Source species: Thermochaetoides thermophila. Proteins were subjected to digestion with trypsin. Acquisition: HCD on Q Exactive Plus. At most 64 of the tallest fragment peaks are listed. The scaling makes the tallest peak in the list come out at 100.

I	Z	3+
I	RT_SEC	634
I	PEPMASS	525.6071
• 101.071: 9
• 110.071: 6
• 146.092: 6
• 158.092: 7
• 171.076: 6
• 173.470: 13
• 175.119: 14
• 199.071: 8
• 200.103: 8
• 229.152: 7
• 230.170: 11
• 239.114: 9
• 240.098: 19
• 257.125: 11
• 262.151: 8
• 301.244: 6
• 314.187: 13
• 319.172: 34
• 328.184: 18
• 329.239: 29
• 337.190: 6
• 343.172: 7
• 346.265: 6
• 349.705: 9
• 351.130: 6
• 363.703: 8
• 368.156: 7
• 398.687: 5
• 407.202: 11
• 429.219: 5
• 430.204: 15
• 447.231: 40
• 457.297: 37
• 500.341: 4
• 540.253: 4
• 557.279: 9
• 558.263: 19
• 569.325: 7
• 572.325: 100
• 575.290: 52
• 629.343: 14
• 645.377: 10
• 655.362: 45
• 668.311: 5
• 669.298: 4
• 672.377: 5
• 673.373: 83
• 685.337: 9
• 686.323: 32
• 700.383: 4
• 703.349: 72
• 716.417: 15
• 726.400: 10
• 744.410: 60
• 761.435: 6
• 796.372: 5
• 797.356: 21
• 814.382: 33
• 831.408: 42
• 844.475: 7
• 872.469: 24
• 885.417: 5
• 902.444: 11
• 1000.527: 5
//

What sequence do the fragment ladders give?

Precursor m/z 525.6071 at 3+ works out to 1573.799 Da neutral mass.

Here is the y series, read from the C-terminus and starting from water plus a proton (19.018):
y1 175.119: +156.101 = R
y2 262.151: +87.032 = S
y3 319.172: +57.021 = G
y4 447.231: +128.059 = Q
y5 575.290: +128.059 = Q
y6 703.349: +128.059 = Q
y7 831.408: +128.059 = Q
y8 902.444: +71.036 = A
Intact peptide (MH+) less the final y ion: 672.36 = a gap of unknown composition

b series, read from the N-terminus, starting from a proton (1.007):
b1 329.239: +328.232 = V with the terminal +229.16
b2 457.297: +128.058 = Q
b3 572.325: +115.028 = D
b4 673.373: +101.048 = T
b5 744.410: +71.037 = A
b6 872.469: +128.059 = Q
b7 1000.527: +128.058 = Q

Record: peptide (+229.16)-VQDTAQQQQGSR, matched; mass 1573.801 Da, calculated.

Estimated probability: 0.99
Peak identities:
175.119  y1
262.151  y2
319.172  y3
447.231  y4
575.290  y5
703.349  y6
831.408  y7
902.444  y8
329.239  b1
457.297  b2
572.325  b3
673.373  b4
744.410  b5
872.469  b6
1000.527  b7
158.092  y1-NH3
429.219  y4-H2O
430.204  y4-NH3
557.279  y5-H2O
558.263  y5-NH3
685.337  y6-H2O
686.323  y6-NH3
343.172  y6-H2O++
814.382  y7-NH3
407.202  y7-H2O++
885.417  y8-NH3
655.362  b4-H2O
726.400  b5-H2O
301.244  a1
645.377  a4
716.417  a5
844.475  a6
200.103  int. AQ
257.125  int. QQ
101.071  imm(Q)
230.170  cleaved tag